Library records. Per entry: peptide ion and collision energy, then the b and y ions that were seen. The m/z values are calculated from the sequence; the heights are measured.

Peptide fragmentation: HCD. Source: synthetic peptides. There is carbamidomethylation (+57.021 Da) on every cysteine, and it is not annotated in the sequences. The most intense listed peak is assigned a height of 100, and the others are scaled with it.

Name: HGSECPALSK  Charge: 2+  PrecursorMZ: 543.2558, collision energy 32
147.113	33	y1
195.088	65	b2
234.145	93	y2
282.120	9	b3
286.100	11	b5 2+
334.626	37	b6 2+
347.229	26	y3
370.145	30	b7 2+
411.162	11	b4
418.266	2	y4
426.687	3	b8 2+
470.203	5	b9 2+
515.319	31	y5
571.193	64	b5
668.246	1	b6
675.349	15	y6
739.283	85	b7
804.392	8	y7
852.367	56	b8
891.424	38	y8
939.399	15	b9
948.445	100	y9

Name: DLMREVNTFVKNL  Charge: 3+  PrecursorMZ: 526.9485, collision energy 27
132.102	33	y1
229.118	70	b2
246.145	13	y2
310.692	14	y5 2+
323.155	7	b5 2+
361.216	12	y6 2+
374.240	41	y3
429.711	17	b7 2+
473.308	100	y4
480.234	34	b8 2+
516.260	7	b4
610.343	15	y10 2+
620.377	55	y5
645.302	34	b5
667.350	54	b11 2+
675.864	95	y11 2+
721.424	35	y6
724.372	22	b12 2+
744.371	47	b6
835.467	18	y7
858.414	46	b7
959.461	26	b8

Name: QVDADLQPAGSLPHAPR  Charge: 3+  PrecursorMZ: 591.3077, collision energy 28
175.119	1	y1
228.134	6	b2
240.638	2	y4 2+
272.172	8	y2
289.164	12	y5 2+
343.161	2	b3
343.209	6	y3
345.706	2	y6 2+
389.222	1	y7 2+
414.198	1	b4
417.733	6	y8 2+
453.251	4	y9 2+
480.268	4	y4
501.778	100	y10 2+
529.225	6	b5
565.807	5	y11 2+
577.320	47	y5
622.349	3	y12 2+
642.309	5	b6
679.862	5	y13 2+
690.405	5	y6
715.381	3	y14 2+
770.368	7	b7
772.894	9	y15 2+
777.437	5	y7
822.429	1	y16 2+
834.458	21	y8
905.495	8	y9
1002.548	52	y10
1130.607	2	y11

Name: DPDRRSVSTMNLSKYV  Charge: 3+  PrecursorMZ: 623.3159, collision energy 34
118.086	22	y1
213.087	4	b2
281.150	100	y2
362.205	2	y6 2+
409.245	12	y3
457.228	3	b8 2+
496.277	6	y4
507.752	22	b9 2+
573.272	54	b10 2+
630.294	95	b11 2+
686.836	43	b12 2+
723.404	11	y6
730.352	82	b13 2+
794.399	67	b14 2+

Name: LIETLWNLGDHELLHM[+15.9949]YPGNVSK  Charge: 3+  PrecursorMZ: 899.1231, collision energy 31
147.113	19	y1
227.175	100	b2
234.145	29	y2
356.218	31	b3
457.266	62	b4
504.278	9	y5
524.748	10	y9 2+
570.350	21	b5
601.330	87	y6
764.394	28	y7
770.882	12	y13 2+
856.907	33	y15 2+
911.429	18	y8
913.449	16	y16 2+
970.470	36	y17 2+
1048.488	31	y9
1063.510	41	y18 2+
1120.052	18	y19 2+
1235.097	18	y21 2+